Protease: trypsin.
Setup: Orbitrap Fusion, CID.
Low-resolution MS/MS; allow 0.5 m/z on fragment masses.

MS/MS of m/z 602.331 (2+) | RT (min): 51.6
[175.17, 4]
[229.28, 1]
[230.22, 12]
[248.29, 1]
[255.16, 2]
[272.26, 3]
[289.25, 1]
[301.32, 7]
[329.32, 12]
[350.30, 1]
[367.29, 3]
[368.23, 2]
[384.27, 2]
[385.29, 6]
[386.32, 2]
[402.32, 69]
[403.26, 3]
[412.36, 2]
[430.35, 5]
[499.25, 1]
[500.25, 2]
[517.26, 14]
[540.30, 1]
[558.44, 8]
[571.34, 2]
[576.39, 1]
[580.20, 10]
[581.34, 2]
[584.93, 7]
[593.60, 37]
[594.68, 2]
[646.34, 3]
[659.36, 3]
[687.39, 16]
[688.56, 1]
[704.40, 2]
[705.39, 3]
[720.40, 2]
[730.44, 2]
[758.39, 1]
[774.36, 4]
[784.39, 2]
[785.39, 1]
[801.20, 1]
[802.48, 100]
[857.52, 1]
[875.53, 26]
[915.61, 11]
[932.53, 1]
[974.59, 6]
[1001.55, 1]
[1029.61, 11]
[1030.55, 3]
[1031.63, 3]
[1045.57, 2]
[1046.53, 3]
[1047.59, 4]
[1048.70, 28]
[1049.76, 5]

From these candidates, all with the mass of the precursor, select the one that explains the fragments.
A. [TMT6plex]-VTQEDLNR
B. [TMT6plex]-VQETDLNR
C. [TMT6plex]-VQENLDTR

Answer: A
b and y ions matched in the spectrum: 14 for A, 10 for B and 4 for C.

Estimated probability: 99%
Peak annotations: 175.17: y1+ +R, 289.25: y2+ +N, 517.26: y4+ +DL, 646.34: y5+ +E, 774.36: y6+ +Q, 875.53: y7+ +T, 329.32: b1+ +[TMT6plex]-V, 430.35: b2+ +T, 558.44: b3+ +Q, 687.39: b4+ +E, 802.48: b5+ +D, 915.61: b6+ +L, 1029.61: b7+ +N, 272.26: y2-NH3+, 385.29: y3-NH3+, 301.32: a1+, 402.32: y3+ or a2+, 593.60: p-H2O++, 386.32: y3-NH3+ M+1, 688.56: b4+ M+1, 1030.55: b7+ M+1